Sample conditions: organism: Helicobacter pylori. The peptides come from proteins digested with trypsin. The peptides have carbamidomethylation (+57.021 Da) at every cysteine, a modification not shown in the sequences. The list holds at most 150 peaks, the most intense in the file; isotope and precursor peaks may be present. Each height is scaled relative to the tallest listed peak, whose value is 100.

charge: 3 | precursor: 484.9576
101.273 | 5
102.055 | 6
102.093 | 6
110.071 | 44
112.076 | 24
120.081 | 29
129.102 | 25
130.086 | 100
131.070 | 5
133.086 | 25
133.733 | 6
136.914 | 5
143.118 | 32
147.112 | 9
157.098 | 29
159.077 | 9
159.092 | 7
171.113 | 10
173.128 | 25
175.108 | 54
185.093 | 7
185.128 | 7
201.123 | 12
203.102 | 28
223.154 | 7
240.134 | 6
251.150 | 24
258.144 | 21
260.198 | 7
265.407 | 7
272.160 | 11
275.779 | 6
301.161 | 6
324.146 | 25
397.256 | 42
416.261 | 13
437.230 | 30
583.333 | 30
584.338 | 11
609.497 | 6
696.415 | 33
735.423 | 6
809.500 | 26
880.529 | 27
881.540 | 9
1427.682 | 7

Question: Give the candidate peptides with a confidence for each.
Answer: {"TTGLSLAILWHLK": "99%"}

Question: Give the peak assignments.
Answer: 147.112 y1, 260.198 y2, 397.256 y3, 583.333 y4, 696.415 y5, 809.500 y6, 880.529 y7, 203.102 b2, 129.102 y1-18, 130.086 y1-17, 185.093 b2-18, 175.108 a2, 143.118 internal GL-28, 159.077 internal TG, 171.113 internal GL, 173.128 internal LS-28, 185.128 internal LA, 201.123 internal LS, 223.154 internal HL-28, 240.134 internal GLS-18, 251.150 internal HL, 258.144 internal GLS, 272.160 internal TGL, 324.146 internal WH, 437.230 internal LWH, 110.071 immonium H, 159.092 immonium W, 584.338 y4 M+1, 881.540 y7 M+1